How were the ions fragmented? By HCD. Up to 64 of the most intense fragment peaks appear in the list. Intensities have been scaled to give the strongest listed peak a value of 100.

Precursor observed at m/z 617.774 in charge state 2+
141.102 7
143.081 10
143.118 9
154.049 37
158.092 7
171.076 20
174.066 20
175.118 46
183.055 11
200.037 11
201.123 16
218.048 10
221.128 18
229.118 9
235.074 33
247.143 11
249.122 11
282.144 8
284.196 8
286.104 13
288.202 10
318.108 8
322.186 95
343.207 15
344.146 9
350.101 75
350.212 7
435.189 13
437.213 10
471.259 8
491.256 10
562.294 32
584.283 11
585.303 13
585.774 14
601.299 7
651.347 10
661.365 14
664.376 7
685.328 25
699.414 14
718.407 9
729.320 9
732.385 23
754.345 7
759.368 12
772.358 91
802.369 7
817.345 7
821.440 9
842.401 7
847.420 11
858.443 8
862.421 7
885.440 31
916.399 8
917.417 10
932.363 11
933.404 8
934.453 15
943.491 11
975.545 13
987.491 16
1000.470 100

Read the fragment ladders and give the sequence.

The precursor ion (m/z 617.774, charge 2+) has a neutral mass of 1233.533 Da.

y ions: C-terminus first, starting mass water plus a proton (19.018):
y1 175.118: +156.100 = R
y2 322.186: +147.068 = F
y3 437.213: +115.027 = D
y4 584.283: +147.070 = F
y5 685.328: +101.045 = T
y6 772.358: +87.030 = S
y7 885.440: +113.082 = L/I
y8 1000.470: +115.030 = D
Mass difference, last y ion to MH+: 234.07 = possibly M(+15.99) + S (order not shown)

From a start of one proton (1.007), the b ions read from the N-terminal end:
b2 235.074: +234.067 = possibly M(+15.99) + S (order not shown)
b3 350.101: +115.027 = D

These singly charged ions give only part of the sequence: <234.067>DLSTFDFR. Leu and Ile weigh the same, so both are written L.

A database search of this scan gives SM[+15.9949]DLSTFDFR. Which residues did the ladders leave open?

234.067: SM[+15.9949], 234.067 by calculation
Its calculated mass is 1233.534 Da, and the precursor gives 1233.533.

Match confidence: 99%
Labelled peaks: 175.118 (y1) | 322.186 (y2) | 437.213 (y3) | 584.283 (y4) | 685.328 (y5) | 772.358 (y6) | 885.440 (y7) | 1000.470 (y8) | 235.074 (b2) | 350.101 (b3) | 158.092 (y1-17) | 754.345 (y6-18) | 171.076 (b2-64) | 286.104 (b3-64) | 585.774 (p-64^2) | 201.123 (internal-LS) | 221.128 (internal-TF-28) | 229.118 (internal-DL) | 249.122 (internal-TF)